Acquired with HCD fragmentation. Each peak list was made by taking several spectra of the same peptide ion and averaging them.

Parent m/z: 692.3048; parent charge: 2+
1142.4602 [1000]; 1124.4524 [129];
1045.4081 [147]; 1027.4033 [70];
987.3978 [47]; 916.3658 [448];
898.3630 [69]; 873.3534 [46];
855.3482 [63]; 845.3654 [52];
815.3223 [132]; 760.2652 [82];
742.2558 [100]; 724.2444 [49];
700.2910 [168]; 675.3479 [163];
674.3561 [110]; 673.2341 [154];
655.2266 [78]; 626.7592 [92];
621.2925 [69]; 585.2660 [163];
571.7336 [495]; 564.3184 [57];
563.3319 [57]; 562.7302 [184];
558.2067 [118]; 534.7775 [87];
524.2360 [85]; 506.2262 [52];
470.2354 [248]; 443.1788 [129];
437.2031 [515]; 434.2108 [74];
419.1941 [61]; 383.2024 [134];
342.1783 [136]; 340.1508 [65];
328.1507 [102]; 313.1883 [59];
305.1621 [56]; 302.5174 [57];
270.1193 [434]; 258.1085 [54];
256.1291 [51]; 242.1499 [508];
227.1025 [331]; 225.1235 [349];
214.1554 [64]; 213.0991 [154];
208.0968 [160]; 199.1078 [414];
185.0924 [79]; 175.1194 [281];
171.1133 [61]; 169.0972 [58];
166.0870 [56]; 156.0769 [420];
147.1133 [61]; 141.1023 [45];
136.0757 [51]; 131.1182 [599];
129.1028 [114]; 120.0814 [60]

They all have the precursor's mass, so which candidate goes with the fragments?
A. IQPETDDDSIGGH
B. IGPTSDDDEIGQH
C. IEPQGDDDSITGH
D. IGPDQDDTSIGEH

Option A: IQPETDDDSIGGH.

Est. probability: 0.99
Labelled peaks: y11 1142.46; b2 242.15; y11++ 571.73; y9 916.37; y3 270.12; y1 156.08; internal PE-CO 199.11; b2-NH3 225.12; internal PE 227.10; y5 470.24; y11-H2O++ 562.73; y7 700.29; y6 585.27; internal PETDDD 673.23; y2 213.10; y10 1045.41; y4 383.20; y8 815.32; internal PETD 443.18; y11-H2O 1124.45; internal PETDD 558.21; internal PET 328.15; y12-H2O++ 626.76; y10-H2O 1027.40; y9-H2O 898.36; a2 214.16; internal IG 171.11